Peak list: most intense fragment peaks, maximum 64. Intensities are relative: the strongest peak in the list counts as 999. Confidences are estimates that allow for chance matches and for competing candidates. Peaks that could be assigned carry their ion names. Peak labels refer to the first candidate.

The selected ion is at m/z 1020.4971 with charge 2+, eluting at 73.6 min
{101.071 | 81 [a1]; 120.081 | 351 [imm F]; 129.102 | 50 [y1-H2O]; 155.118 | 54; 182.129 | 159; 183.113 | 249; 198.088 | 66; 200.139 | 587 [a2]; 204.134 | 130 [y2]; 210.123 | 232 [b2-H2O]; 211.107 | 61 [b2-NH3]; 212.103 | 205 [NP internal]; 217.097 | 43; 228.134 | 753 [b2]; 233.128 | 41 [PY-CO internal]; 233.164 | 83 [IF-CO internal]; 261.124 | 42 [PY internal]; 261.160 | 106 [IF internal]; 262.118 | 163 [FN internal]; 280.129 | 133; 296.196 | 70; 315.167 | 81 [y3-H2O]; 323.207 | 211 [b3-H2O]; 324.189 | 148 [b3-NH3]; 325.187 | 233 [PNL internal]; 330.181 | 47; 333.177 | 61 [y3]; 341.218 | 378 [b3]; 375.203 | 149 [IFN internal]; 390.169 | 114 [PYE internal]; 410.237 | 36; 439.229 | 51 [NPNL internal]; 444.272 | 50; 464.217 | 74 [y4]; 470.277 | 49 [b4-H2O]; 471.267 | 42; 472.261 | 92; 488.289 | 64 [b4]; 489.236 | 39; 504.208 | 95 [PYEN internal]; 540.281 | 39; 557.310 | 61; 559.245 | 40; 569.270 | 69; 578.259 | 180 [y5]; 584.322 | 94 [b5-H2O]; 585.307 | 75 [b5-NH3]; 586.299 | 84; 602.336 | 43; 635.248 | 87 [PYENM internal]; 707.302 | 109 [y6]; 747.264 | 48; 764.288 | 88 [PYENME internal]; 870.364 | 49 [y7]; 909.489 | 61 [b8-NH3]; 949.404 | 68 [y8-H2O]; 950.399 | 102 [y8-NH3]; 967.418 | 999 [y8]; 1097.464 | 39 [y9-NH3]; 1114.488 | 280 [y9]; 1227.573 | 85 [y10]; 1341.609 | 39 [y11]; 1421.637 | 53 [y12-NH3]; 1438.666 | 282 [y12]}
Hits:
  QVIFNPNLFPYENMEGK, very high
Formula: C94H138N22O27S | Calculated mass: 2038.9822 Da | Precursor mass error: -1.3 ppm | Cleavages seen: 14 of 16 | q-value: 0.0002 | Order not fixed by the main ion series: Q1-V2, G16-K17

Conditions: Protein cleavage by trypsin. Run on Q Exactive HF, fragmented with HCD.